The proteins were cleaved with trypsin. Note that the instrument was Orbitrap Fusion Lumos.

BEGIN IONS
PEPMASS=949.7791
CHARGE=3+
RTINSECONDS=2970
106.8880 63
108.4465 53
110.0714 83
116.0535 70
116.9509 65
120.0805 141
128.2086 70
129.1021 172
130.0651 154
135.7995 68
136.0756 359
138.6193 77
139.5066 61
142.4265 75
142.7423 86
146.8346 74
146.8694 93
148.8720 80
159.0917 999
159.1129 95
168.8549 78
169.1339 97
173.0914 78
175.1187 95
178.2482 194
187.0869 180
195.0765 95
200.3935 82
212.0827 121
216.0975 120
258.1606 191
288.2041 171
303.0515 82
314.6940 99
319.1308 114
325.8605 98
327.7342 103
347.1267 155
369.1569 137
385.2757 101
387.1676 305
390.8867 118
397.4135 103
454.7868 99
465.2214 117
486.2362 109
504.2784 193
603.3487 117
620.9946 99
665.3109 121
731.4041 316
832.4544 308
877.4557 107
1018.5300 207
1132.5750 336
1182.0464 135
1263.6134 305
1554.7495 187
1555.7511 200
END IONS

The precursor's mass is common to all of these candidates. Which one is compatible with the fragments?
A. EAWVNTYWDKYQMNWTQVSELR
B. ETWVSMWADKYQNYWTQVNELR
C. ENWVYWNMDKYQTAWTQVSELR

Option A. Count of matched b and y ions: 12 for A, 2 for B and 7 for C.

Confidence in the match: 99%
Annotation: y1 = 175.1187, y2 = 288.2041, y4 = 504.2784, y5 = 603.3487, y6 = 731.4041, y7 = 832.4544, y8 = 1018.5300, y9 = 1132.5750, y10 = 1263.6134, y12 = 1554.7495, b3 = 387.1676, b4 = 486.2362, b3-18 = 369.1569, a2 = 173.0914, internal NT = 216.0975, Imm-Y = 136.0756, Imm-W = 159.0917, y12+i = 1555.7511